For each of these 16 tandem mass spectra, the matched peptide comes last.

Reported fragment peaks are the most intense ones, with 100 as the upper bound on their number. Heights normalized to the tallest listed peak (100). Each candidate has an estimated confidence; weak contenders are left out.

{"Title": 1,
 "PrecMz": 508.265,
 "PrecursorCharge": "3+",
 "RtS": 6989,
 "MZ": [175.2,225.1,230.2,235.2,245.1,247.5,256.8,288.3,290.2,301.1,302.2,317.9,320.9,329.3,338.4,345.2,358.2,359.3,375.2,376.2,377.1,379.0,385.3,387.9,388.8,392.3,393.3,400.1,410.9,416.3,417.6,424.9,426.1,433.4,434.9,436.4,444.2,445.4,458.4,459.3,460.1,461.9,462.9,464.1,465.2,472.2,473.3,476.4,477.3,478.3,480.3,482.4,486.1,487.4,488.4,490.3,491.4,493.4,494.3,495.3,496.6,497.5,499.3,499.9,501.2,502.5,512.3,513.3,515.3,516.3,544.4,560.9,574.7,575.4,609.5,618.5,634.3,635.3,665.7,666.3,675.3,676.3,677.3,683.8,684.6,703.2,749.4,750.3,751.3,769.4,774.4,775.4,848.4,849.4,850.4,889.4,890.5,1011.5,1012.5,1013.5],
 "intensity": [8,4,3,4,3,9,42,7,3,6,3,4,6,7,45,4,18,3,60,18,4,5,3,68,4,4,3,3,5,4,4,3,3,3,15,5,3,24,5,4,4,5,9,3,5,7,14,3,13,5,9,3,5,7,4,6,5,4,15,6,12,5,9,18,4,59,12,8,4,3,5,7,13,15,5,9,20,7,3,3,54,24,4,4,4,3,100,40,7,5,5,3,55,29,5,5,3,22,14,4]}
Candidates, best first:
1. (tmt)-QFEDVYHSLR | 0.99
Labelled peaks: 175.2: y1, 256.8: y4^2+, 288.3: y2, 338.4: y5^2+, 358.2: b1, 359.3: b1 iso1, 375.2: y3, 376.2: y3 iso1, 387.9: y6^2+, 445.4: y7^2+, 477.3: a2, 494.3: y4-H2O, 502.5: precursor-H2O^3+, 512.3: y4, 618.5: b8^2+, 634.3: b3, 635.3: b3 iso1, 675.3: y5, 676.3: y5 iso1, 749.4: b4, 750.3: b4 iso1, 774.4: y6, 775.4: y6 iso1, 848.4: b5, 849.4: b5 iso1, 889.4: y7, 890.5: y7 iso1, 1011.5: b6, 1012.5: b6 iso1

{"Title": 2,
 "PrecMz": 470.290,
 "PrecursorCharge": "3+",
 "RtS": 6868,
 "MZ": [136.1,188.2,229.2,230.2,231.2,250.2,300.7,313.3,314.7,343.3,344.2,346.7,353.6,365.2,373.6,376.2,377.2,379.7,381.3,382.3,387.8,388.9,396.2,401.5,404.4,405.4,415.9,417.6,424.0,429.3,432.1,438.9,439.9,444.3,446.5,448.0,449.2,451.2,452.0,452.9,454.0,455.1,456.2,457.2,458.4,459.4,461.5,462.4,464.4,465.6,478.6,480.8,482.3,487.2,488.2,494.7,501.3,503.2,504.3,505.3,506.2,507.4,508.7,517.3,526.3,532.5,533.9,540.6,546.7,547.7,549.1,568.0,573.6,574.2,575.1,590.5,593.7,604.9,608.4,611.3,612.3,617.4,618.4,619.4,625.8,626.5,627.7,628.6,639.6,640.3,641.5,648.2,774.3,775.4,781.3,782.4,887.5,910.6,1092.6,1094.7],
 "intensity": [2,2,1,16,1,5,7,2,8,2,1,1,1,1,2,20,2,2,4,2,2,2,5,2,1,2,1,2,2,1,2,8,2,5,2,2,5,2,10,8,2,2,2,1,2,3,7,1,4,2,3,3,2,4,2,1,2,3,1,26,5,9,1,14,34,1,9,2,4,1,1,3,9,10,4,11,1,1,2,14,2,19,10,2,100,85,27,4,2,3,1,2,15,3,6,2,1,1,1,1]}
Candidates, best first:
1. (tmt)-IREYLEK(tmt) | 0.99
Labelled peaks: 250.2: b2^2+, 314.7: b3^2+, 343.3: b1, 376.2: y1, 377.2: y1 iso1, 396.2: b4^2+, 482.3: b2-NH3, 487.2: y2-H2O, 505.3: y2, 506.2: y2 iso1, 517.3: b6^2+, 533.9: y6^2+, 611.3: b3-NH3, 612.3: b3-NH3 iso1, 774.3: b4-NH3, 775.4: b4-NH3 iso1, 781.3: y4, 782.4: y4 iso1

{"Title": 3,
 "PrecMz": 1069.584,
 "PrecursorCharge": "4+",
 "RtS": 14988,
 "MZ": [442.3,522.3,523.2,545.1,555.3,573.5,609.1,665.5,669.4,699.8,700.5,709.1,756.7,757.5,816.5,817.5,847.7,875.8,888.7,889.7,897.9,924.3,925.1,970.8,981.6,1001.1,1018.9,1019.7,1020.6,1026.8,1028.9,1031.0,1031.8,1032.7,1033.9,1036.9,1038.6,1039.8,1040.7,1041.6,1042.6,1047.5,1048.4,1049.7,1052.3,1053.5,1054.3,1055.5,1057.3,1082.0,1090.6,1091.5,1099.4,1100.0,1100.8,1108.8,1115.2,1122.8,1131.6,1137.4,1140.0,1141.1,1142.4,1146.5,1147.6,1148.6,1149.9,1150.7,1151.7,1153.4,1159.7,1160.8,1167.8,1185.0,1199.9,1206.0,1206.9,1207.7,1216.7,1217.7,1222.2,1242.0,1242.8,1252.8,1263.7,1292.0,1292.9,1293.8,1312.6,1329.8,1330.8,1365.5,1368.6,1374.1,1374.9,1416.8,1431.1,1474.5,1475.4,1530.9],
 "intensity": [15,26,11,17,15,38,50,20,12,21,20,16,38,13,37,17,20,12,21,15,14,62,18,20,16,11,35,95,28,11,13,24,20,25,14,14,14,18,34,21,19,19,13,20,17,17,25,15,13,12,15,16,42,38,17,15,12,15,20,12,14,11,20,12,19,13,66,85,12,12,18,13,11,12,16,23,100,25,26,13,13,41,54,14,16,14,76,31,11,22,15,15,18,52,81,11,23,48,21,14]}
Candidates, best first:
1. (tmt)-IVLGGFSQGGALSLYTALTC(cam)PHPLAGIVALSC(cam)WLPLHR | 0.99
Labelled peaks: 442.3: b2, 522.3: y4, 523.2: y4 iso1, 555.3: b3, 669.4: b5, 816.5: b6, 817.5: b6 iso1, 981.6: y7, 1099.4: y19^2+, 1149.9: y20^2+, 1216.7: b11, 1217.7: b11 iso1, 1242.0: y22^2+, 1252.8: y10, 1329.8: b12, 1330.8: b12 iso1, 1374.1: y24^2+, 1416.8: b13

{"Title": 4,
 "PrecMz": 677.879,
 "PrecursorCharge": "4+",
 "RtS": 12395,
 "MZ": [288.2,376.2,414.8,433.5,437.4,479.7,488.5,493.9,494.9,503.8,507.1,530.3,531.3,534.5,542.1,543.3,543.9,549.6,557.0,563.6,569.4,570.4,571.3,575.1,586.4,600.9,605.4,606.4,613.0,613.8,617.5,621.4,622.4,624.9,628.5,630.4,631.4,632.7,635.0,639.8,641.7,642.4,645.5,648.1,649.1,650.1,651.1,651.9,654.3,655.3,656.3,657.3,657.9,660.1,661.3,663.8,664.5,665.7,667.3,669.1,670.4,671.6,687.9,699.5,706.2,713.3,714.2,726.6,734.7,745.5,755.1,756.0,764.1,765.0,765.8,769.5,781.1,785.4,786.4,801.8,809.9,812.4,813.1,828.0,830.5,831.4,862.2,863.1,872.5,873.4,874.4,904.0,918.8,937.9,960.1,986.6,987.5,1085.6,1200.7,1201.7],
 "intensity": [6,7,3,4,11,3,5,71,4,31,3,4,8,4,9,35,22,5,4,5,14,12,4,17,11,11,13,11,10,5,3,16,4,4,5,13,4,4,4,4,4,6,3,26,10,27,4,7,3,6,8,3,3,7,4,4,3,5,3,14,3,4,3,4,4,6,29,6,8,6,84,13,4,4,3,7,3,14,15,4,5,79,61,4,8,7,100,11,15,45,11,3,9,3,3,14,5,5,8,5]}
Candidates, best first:
1. (tmt)-MGLVDQLVDPLGPGIK(tmt)SPEER | 0.99
Labelled peaks: 437.4: b6^2+, 493.9: b7^2+, 503.8: y12^3+, 530.3: y4, 531.3: b3, 542.1: y13^3+, 543.3: b8^2+, 575.1: y14^3+, 600.9: b9^2+, 613.0: y15^3+, 621.4: y9^2+, 630.4: b4, 631.4: b4 iso1, 650.1: y10^2+, 734.7: b12^2+, 745.5: b5, 755.1: y12^2+, 812.4: y13^2+, 862.2: y14^2+, 873.4: b6, 874.4: b6 iso1, 918.8: y15^2+, 986.6: b7, 987.5: b7 iso1, 1085.6: b8, 1200.7: b9, 1201.7: b9 iso1

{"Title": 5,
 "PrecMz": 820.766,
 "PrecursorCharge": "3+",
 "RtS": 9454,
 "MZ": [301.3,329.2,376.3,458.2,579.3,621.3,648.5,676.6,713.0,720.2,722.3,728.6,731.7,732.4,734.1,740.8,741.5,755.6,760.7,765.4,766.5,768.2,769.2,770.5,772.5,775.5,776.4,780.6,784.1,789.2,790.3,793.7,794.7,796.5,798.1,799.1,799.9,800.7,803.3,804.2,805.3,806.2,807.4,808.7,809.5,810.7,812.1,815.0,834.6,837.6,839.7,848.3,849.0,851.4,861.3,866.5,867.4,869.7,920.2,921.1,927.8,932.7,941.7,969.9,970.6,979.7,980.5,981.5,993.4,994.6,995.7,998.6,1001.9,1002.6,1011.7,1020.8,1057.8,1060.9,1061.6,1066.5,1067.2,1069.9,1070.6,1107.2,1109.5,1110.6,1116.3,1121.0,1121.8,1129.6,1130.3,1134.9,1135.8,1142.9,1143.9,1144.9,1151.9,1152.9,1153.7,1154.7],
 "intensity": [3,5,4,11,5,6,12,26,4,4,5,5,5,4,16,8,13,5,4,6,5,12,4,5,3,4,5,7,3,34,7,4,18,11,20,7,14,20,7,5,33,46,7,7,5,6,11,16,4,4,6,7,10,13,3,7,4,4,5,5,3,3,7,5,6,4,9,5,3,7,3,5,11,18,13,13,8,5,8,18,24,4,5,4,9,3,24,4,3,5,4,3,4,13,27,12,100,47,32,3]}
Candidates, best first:
1. (tmt)-VEYTEEEK(tmt)QTWGTVFR | 0.99
Labelled peaks: 301.3: a1, 329.2: b1, 458.2: b2, 579.3: y5, 621.3: b3, 676.6: y9^2+, 722.3: b4, 734.1: b8^2+, 740.8: y10^2+, 765.4: y6, 789.2: b9-H2O^2+, 796.5: y11-H2O^2+, 798.1: b9^2+, 805.3: y11^2+, 815.0: precursor-H2O^3+, 851.4: b5, 866.5: y7, 867.4: y7 iso1, 980.5: b6, 981.5: b6 iso1, 994.6: y8, 995.7: y8 iso1, 1001.9: y14^2+, 1011.7: b13-H2O^2+, 1020.8: b13^2+, 1066.5: y15^2+, 1109.5: b7, 1110.6: b7 iso1, 1143.9: b15^2+

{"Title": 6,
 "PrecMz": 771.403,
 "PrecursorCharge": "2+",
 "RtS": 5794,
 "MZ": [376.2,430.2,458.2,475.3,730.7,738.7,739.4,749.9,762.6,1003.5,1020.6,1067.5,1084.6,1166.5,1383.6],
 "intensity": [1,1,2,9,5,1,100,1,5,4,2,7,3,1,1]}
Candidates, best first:
1. (tmt)-NNPSYM(ox)DVK(tmt) | 0.90
Labelled peaks: 376.2: y1, 430.2: a2, 458.2: b2, 475.3: y2, 762.6: precursor-H2O^2+, 1067.5: b7, 1084.6: y7, 1166.5: b8

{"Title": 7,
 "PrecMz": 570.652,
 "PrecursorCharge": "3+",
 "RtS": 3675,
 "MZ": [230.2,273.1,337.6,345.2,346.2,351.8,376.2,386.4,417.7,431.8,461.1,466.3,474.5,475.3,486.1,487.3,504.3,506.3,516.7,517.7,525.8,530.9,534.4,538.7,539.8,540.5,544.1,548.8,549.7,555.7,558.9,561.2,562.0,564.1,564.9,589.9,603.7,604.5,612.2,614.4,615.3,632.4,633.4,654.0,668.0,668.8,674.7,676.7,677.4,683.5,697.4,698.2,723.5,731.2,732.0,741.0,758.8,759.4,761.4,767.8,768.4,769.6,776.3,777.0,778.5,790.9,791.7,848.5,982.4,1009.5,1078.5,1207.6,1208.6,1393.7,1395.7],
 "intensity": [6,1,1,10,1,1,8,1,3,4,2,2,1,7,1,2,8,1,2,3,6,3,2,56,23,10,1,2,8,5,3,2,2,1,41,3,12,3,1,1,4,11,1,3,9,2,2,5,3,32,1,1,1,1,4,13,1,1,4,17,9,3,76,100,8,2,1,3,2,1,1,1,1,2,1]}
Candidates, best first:
1. (tmt)-DK(tmt)C(cam)SEQQK(tmt) | 0.99
Labelled peaks: 345.2: b1, 376.2: y1, 431.8: b3^2+, 475.3: b4^2+, 504.3: y2, 530.9: b5-H2O^2+, 564.9: precursor-H2O^3+, 603.7: b6^2+, 615.3: y3-NH3, 632.4: y3, 633.4: y3 iso1, 668.0: b7^2+, 683.5: y7^2+, 761.4: y4, 848.5: y5, 1078.5: b5

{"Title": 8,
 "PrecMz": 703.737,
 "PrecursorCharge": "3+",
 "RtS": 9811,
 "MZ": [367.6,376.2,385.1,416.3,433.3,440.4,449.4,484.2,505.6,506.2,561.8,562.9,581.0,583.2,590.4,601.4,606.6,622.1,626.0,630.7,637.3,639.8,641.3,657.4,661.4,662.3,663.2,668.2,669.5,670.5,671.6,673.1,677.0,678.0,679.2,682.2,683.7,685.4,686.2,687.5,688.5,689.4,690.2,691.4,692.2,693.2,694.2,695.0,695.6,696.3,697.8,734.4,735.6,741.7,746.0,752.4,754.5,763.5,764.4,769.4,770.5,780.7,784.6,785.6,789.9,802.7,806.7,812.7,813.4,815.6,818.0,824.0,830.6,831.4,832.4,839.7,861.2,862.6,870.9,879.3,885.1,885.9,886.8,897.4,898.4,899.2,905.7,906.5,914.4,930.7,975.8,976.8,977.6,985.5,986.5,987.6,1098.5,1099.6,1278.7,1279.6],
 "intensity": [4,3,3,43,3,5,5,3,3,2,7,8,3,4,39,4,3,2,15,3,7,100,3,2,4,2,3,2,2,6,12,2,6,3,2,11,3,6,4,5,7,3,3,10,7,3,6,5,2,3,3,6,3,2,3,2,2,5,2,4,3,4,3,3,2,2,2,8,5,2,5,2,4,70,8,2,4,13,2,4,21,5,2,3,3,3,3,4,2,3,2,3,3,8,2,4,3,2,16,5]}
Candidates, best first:
1. (tmt)-LQASWVAHGVPPGFGK(tmt) | 0.99
Labelled peaks: 376.2: y1, 416.3: y6^2+ or y2-NH3, 433.3: y2, 590.4: b9^2+, 637.3: y4, 639.8: b10^2+, 734.4: y5, 735.6: y5 iso1, 831.4: y6, 832.4: y6 iso1, 914.4: b6, 985.5: b7, 986.5: b7 iso1, 987.6: y8, 1278.7: b10, 1279.6: b10 iso1

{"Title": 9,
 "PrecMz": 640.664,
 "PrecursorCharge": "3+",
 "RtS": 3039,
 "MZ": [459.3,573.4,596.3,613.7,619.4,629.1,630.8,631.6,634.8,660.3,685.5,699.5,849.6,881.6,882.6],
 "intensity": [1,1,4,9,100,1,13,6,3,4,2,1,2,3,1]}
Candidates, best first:
1. (tmt)-NRQPQYEDHM(ox)K(tmt) | 0.90
Labelled peaks: 630.8: b8^2+, 634.8: precursor-H2O^3+, 660.3: y3

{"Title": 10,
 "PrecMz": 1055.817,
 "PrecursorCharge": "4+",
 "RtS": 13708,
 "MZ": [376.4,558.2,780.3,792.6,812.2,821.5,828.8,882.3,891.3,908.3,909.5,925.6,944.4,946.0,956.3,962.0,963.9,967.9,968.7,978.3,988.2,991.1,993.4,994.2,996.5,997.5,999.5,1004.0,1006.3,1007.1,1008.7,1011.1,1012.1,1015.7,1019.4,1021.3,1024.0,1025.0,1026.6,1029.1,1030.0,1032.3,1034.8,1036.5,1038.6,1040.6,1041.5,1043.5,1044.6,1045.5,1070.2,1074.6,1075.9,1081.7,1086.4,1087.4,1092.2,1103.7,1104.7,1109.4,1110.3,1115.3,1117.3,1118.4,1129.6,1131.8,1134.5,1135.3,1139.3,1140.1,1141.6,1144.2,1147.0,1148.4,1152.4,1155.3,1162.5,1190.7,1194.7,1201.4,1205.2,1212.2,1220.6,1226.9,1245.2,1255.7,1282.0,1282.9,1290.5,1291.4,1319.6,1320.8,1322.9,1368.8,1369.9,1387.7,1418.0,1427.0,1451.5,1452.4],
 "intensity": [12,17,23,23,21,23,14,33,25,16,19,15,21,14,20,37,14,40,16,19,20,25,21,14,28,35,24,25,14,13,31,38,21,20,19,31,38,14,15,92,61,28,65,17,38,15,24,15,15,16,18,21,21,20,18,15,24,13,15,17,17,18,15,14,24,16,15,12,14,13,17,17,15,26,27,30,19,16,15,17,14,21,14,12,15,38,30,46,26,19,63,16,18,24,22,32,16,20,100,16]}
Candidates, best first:
1. (tmt)-LSQPEDQVEINTGSALFIDK(tmt)EQPILSEFQEK(tmt) | 0.99
Labelled peaks: 376.4: y1, 558.2: b3, 780.3: y4, 909.5: y5, 996.5: y6, 1021.3: b17-H2O^2+, 1144.2: b19^2+, 1155.3: y15^2+, 1255.7: b9, 1319.6: y9, 1322.9: b20^2+, 1368.8: b10, 1387.7: b21^2+, 1427.0: y21^2+, 1451.5: b22^2+

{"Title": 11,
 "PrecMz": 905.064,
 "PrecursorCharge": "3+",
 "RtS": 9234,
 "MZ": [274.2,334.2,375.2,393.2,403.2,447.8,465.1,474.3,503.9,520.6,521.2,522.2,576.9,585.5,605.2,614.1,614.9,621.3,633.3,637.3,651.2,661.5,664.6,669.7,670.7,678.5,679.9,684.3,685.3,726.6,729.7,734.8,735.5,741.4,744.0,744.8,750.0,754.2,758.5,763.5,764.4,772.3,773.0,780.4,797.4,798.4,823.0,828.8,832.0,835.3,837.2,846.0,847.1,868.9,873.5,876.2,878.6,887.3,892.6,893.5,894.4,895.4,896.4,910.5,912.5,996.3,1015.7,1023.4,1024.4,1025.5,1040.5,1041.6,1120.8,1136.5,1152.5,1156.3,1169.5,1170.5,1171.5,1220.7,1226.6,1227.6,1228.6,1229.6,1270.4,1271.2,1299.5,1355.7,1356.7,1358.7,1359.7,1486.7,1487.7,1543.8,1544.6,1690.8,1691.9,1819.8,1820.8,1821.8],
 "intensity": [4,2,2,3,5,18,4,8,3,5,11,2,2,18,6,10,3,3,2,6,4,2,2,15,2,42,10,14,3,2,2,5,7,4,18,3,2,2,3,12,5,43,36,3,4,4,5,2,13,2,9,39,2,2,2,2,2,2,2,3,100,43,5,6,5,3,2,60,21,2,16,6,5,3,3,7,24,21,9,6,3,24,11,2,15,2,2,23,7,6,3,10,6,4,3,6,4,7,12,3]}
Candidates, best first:
1. (tmt)-YQYGGNQEGEMGFEPC(cam)YAEVR | 0.99
Labelled peaks: 274.2: y2, 393.2: b1, 403.2: y3, 447.8: y7^2+, 474.3: y4, 521.2: b2, 522.2: b2 iso1, 614.1: y10^2+ or b9^2+, 637.3: y5, 669.7: b10-H2O^2+ or b10-NH3^2+, 678.5: b10^2+, 679.9: y11^2+, 684.3: b3, 685.3: b3 iso1, 741.4: b4, 744.0: b11^2+, 763.5: b12-H2O^2+, 772.3: b12^2+, 773.0: y13^2+, 797.4: y6, 798.4: b5, 837.2: b13-H2O^2+ or y14^2+, 846.0: b13^2+, 894.4: y7, 895.4: y7 iso1, 910.5: b14^2+, 912.5: b6, 1023.4: y8, 1024.4: y8 iso1, 1040.5: b7, 1041.6: b7 iso1, 1169.5: b8, 1170.5: y9, 1171.5: y9 iso1, 1220.7: b19^2+, 1226.6: b9, 1227.6: y10, 1228.6: y10 iso1, 1270.4: b20^2+, 1355.7: b10, 1356.7: b10 iso1, 1358.7: y11, 1359.7: y11 iso1, 1486.7: b11, 1543.8: b12, 1690.8: b13, 1691.9: b13 iso1, 1819.8: b14

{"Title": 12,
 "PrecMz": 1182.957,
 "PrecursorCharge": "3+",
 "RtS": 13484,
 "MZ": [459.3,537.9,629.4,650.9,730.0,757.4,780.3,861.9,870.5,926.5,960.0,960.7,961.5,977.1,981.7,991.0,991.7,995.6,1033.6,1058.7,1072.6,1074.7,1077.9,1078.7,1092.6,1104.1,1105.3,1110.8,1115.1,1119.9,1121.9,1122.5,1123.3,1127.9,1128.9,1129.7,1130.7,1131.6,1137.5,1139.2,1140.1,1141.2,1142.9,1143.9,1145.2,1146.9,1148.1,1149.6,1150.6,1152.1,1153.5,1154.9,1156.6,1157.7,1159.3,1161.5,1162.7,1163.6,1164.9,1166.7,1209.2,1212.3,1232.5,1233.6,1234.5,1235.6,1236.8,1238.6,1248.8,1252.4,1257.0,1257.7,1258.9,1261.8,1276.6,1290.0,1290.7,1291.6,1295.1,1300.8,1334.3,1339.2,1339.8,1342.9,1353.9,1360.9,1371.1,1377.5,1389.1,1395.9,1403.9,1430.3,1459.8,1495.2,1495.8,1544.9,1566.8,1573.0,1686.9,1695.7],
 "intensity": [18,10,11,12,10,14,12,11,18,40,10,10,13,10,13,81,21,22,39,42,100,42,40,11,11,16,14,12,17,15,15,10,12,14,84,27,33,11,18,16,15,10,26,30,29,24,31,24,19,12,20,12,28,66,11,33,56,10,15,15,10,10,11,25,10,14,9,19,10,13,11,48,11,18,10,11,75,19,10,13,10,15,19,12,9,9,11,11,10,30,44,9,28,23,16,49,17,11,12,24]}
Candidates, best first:
1. (tmt)-C(cam)LTK(tmt)LPEGTTYEEYLGAEYLQAVGNIR | 0.99
Labelled peaks: 459.3: y4, 537.9: b5^2+, 629.4: y6, 650.9: b7^2+, 730.0: b9^2+, 757.4: y7, 870.5: y8, 926.5: b12^2+, 991.0: b13^2+, 1033.6: y9, 1072.6: b14^2+, 1074.7: b5, 1128.9: b15^2+, 1157.7: b16^2+, 1162.7: y10, 1163.6: y10 iso1, 1233.6: y11, 1234.5: y11 iso1, 1248.8: b18-H2O^2+, 1257.7: b18^2+, 1290.7: y12, 1291.6: y12 iso1, 1300.8: b7, 1339.2: b19^2+, 1395.9: b20^2+, 1403.9: y13, 1459.8: b21^2+, 1544.9: b23^2+, 1566.8: y14, 1686.9: b26^2+

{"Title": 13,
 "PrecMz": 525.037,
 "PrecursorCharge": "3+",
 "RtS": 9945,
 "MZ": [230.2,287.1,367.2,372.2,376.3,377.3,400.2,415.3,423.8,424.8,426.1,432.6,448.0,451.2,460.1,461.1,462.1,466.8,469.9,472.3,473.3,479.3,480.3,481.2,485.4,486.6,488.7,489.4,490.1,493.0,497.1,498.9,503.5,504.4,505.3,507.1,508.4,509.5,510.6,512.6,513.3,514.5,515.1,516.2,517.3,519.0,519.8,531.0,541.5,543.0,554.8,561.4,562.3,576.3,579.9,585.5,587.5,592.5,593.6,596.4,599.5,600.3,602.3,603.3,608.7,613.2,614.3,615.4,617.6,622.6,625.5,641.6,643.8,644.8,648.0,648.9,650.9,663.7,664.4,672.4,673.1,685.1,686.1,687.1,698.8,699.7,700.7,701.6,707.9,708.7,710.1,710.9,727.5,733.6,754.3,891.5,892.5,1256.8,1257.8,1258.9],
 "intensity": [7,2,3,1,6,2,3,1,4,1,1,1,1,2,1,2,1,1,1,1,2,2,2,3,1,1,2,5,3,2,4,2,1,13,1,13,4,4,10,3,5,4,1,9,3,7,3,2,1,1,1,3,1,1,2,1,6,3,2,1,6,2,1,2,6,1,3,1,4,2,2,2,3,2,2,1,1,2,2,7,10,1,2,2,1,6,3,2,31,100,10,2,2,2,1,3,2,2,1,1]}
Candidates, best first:
1. (tmt)-GLLTILK(tmt)K(tmt) | 0.90
Labelled peaks: 376.3: y1, 377.3: y1 iso1, 400.2: b2, 480.3: y4^2+, 513.3: b3, 587.5: y6^2+, 599.5: b7^2+, 614.3: b4, 615.4: b4 iso1, 727.5: b5

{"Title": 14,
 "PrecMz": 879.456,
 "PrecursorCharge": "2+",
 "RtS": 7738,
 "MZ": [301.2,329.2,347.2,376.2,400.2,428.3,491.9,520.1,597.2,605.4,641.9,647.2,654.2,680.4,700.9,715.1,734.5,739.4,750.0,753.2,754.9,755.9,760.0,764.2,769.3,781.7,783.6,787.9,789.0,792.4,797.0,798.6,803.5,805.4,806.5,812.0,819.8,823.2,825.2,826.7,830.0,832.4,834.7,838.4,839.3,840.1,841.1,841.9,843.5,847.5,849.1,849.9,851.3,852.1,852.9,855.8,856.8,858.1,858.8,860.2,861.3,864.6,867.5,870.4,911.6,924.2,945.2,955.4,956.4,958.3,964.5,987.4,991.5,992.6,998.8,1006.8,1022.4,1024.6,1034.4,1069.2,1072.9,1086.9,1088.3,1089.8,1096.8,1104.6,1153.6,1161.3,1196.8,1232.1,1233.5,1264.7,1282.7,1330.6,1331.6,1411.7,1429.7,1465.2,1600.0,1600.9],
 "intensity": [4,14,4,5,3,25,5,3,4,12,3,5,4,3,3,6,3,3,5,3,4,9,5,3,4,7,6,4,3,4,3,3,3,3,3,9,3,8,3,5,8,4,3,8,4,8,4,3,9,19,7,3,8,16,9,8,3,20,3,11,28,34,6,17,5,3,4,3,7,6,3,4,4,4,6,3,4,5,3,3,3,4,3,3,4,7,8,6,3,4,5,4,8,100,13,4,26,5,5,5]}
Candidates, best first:
1. (tmt)-VVPEEQLEEEATR | 0.99
Labelled peaks: 301.2: a1, 329.2: b1 or y3-H2O, 347.2: y3, 428.3: b2, 605.4: y5, 847.5: y7, 870.4: precursor-H2O^2+, 911.6: b6, 1024.6: b7, 1104.6: y9, 1153.6: b8, 1233.5: y10, 1264.7: b9-H2O, 1282.7: b9, 1330.6: y11, 1331.6: y11 iso1, 1429.7: y12

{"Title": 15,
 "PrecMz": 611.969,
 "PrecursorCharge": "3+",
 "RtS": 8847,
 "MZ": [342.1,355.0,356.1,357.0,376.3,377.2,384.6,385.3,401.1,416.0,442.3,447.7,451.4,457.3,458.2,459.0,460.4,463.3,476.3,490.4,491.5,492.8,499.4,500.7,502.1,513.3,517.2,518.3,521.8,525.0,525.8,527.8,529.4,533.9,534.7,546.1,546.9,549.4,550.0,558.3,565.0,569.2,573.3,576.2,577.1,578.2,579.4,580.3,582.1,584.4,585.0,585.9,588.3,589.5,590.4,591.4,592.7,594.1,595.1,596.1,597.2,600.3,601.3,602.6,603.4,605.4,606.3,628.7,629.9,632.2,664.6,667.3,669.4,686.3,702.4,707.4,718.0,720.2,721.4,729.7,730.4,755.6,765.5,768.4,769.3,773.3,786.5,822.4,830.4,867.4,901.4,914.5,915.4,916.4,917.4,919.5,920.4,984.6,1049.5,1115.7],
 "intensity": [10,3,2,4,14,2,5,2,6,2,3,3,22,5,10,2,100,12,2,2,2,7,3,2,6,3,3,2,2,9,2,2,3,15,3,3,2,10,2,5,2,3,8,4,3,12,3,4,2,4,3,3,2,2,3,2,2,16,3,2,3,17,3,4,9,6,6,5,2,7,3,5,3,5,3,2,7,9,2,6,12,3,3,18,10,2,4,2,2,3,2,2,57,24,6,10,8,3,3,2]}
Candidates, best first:
1. (tmt)-M(ox)DIYFPDEDSK(tmt) | 0.99
Labelled peaks: 376.3: y1, 451.4: y6-H2O^2+, 458.2: b5^2+, 460.4: y6^2+, 463.3: y2, 533.9: y7^2+, 578.2: y3, 579.4: y3 iso1, 707.4: y4, 768.4: b4, 769.3: b4 iso1, 822.4: y5, 915.4: b5, 916.4: b5 iso1, 919.5: y6, 920.4: y6 iso1

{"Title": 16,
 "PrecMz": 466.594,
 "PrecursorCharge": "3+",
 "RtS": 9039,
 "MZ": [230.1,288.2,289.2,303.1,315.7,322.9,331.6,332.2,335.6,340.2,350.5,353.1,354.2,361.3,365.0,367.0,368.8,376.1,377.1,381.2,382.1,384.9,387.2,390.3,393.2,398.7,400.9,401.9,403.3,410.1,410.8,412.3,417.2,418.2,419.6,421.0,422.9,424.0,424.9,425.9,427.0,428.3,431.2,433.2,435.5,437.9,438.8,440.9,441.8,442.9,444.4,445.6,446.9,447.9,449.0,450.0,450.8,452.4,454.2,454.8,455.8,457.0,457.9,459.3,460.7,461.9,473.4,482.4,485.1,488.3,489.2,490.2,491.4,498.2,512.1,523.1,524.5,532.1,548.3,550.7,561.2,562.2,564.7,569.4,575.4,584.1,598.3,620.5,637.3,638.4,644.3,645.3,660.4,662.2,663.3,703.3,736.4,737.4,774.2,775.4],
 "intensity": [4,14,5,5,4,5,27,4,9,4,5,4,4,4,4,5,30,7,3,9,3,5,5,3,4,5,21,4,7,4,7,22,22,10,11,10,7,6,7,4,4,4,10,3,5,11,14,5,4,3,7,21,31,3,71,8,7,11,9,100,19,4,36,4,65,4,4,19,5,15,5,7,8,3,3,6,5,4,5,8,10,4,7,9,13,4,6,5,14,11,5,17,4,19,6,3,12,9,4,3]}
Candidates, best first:
1. (tmt)-FIFVSSANQR | 0.99
Labelled peaks: 288.2: y5^2+, 303.1: y2, 331.6: y6^2+, 381.2: y7^2+, 412.3: b5^2+, 417.2: y3, 446.9: b6-H2O^2+, 454.8: y8^2+, 460.7: precursor-H2O^3+, 482.4: b7-H2O^2+, 488.3: y4, 489.2: y4 iso1, 490.2: b2, 575.4: y5, 637.3: b3, 662.2: y6, 663.3: y6 iso1, 736.4: b4

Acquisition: Organism of origin: Rattus norvegicus. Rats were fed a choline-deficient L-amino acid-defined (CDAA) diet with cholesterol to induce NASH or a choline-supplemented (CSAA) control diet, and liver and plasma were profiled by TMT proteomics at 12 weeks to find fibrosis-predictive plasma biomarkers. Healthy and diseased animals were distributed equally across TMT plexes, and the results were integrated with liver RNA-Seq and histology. Sample details: strain: Han Wistar (RjHan:WI); time: 12 weeks on diet; diet: CDAA and CSAA animals mixed in one TMT plex. Protein cleavage by trypsin. Setup: Orbitrap Fusion Lumos, CID. Fragment masses are of low resolution, good to about 0.5 m/z.